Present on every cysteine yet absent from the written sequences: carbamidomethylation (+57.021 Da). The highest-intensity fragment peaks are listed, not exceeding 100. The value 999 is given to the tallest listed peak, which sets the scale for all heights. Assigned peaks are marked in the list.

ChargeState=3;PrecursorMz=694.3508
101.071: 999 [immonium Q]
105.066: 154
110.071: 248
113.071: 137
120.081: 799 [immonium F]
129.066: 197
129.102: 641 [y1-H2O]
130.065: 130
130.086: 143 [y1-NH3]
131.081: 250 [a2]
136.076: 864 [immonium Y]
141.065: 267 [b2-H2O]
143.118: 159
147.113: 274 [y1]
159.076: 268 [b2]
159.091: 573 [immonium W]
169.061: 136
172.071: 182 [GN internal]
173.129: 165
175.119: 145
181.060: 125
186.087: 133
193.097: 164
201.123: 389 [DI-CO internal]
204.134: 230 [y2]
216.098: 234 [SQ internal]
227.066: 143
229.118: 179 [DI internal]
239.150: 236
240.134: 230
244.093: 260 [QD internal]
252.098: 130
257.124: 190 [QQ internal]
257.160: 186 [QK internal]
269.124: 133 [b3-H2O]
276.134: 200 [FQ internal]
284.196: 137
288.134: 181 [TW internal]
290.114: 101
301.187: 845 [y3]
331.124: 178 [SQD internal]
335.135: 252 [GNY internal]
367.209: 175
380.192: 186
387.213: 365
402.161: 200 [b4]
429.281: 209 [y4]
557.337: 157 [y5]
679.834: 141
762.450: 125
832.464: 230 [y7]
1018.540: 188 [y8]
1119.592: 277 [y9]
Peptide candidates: {"ASQDIGNYLTWFQQKPGK": 0.99}
Mods: none
Share of listed intensity explained: 72%
Bonds covered: 10 of 17
Source protein: Ig-like domain-containing protein (A0ABK0LY13)
Location: 34-51
Taxon: Rattus norvegicus
Observed mass: 2080.031 Da

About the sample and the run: The sample is from Rattus norvegicus. The digesting enzyme was trypsin.